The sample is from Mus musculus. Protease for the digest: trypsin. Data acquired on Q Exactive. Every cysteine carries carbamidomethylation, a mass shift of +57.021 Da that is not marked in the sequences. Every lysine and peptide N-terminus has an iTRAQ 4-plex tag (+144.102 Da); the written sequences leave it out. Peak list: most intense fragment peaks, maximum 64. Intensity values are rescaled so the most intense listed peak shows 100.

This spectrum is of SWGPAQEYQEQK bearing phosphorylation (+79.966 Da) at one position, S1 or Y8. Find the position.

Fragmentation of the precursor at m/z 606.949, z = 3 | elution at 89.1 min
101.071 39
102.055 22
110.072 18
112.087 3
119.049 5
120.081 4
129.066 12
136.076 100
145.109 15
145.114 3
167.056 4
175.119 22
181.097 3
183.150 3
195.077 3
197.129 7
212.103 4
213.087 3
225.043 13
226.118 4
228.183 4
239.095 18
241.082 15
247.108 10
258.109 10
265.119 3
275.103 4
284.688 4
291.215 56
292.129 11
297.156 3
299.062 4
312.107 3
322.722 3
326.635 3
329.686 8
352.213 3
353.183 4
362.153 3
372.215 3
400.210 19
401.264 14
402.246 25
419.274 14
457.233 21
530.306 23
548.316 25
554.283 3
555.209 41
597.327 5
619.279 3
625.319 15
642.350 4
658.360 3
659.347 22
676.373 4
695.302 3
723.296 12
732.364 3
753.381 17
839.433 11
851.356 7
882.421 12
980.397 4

The modification is placed on S1, which gives S[Phospho]WGPAQEYQEQK. Compatible with b3 at 555.209, b5 at 723.296 and y5 at 839.433: S1. Not compatible: Y8.

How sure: firm
Matched peaks: 101.071 (Imm-Q), 102.055 (Imm-E), 136.076 (Imm-Y), 145.109 (intact tag), 226.118 (int(GPA)), 258.109 (int(QE)), 291.215 (y1), 292.129 (int(YQ)), 297.156 (int(PAQ)), 312.107 (b1), 329.686 (y4-H2O^2), 400.210 (b2-H3PO4), 401.264 (y2-H2O), 402.246 (y2-NH3), 419.274 (y2), 457.233 (b3-H3PO4), 530.306 (y3-H2O), 548.316 (y3), 554.283 (b4-H3PO4), 555.209 (b3), 625.319 (b5-H3PO4), 658.360 (y4-H2O), 659.347 (y4-NH3), 676.373 (y4), 695.302 (a5), 723.296 (b5), 753.381 (b6-H3PO4), 839.433 (y5), 851.356 (b6), 882.421 (b7-H3PO4), 980.397 (b7)